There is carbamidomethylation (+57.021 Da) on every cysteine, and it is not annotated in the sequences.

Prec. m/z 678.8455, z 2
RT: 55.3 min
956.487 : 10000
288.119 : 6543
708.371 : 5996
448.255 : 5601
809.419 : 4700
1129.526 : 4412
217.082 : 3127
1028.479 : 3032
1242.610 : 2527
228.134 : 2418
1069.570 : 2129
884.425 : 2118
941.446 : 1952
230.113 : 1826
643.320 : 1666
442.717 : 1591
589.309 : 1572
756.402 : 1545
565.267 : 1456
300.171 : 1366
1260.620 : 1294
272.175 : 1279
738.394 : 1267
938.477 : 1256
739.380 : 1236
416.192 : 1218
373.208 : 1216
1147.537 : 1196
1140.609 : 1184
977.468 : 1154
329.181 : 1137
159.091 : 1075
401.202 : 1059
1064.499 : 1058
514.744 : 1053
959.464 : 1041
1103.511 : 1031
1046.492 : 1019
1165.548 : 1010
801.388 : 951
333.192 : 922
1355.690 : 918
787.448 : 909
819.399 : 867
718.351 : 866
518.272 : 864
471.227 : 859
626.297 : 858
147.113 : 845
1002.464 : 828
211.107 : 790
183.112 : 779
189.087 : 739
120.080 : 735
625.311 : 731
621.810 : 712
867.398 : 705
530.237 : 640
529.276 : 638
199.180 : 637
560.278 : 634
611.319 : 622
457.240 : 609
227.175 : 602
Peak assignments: 147.11 y_1+; 448.26 y_4+; 611.32 y_5+; 708.37 y_6+; 809.42 y_7+; 956.49 y_8+; 1069.57 y_9+; 1140.61 y_10+; 217.08 b_2+; 288.12 b_3+; 401.20 b_4+; 938.48 y_8-H2O+; 189.09 a_2+; 373.21 a_4+; 120.08 immonium F
Proposed peptide: TDAIFTPYPGFK
Assignment confidence: high, 99%
Matched intensity: 43%; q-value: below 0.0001; Protein match: MAP3K12-binding inhibitory protein 1 (MBIP, Q9NS73); Position in protein: 197-208; Order not shown by the fragments: T1-D2, P9-F11
Looks chimeric with: INTQWLLTSGTTEANAWK, 3+, precursor 678.68. Ions: 228.13 b_2+; 329.18 b_3+; 333.19 y_2+; 457.24 b_4+; 518.27 y_4+; 589.31 y_5+; 643.32 b_5+; 718.35 y_6+; 756.40 b_6+; 819.40 y_7+; 977.47 y_9+; 1064.50 y_10+; 1165.55 y_11+

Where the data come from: Species: Homo sapiens. Experimental condition: strain: JVM2; material: nuclear protein extract; genotype: BioID2 only (control); treatment: doxycycline 0.1 ug/mL and biotin 50 uM; time: 24 h; extract: streptavidin pull-down of biotinylated proteins. Cleaved with trypsin. Tandem mass spectra were obtained on Orbitrap Fusion Lumos by means of HCD fragmentation.